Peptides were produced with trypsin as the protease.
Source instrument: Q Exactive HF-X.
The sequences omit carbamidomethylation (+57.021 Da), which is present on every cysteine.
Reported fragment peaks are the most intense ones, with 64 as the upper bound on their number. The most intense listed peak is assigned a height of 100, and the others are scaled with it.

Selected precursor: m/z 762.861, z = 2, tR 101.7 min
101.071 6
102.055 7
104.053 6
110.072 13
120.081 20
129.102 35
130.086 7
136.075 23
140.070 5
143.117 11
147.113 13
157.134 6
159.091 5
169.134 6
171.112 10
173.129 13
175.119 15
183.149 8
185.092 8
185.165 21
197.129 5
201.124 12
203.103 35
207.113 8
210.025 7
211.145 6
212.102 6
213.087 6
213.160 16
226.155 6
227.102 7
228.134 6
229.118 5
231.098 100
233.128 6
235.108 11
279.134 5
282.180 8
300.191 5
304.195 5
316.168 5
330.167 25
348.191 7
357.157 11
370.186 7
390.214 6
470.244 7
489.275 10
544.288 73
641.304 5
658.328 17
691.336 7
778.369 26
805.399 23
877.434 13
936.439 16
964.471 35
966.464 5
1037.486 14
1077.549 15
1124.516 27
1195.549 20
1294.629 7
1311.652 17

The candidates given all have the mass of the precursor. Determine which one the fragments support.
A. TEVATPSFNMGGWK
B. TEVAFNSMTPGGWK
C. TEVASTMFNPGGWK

Chosen: C (TEVASTMFNPGGWK). Match counts for b and y ions: 7 for A, 8 for B and 12 for C.

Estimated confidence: confident
Marked peaks: 231.10 is b2, 544.29 is y5, 203.10 is a2, 129.10 is y1-18, 1124.52 is y10, 330.17 is b3, 805.40 is y7, 1195.55 is y11, 120.08 is imm. F, 658.33 is y6, 936.44 is y8, 1037.49 is y9, 147.11 is y1, 201.12 is internal EV-28, 143.12 is internal VA-28, 171.11 is internal VA, 1294.63 is y12, 130.09 is y1-17, 102.06 is imm. E, 212.10 is internal NP, 213.09 is b2-18, 390.21 is y3, 104.05 is imm. M, 641.30 is y6-17, 229.12 is internal EV, 316.17 is y2-17, 159.09 is imm. W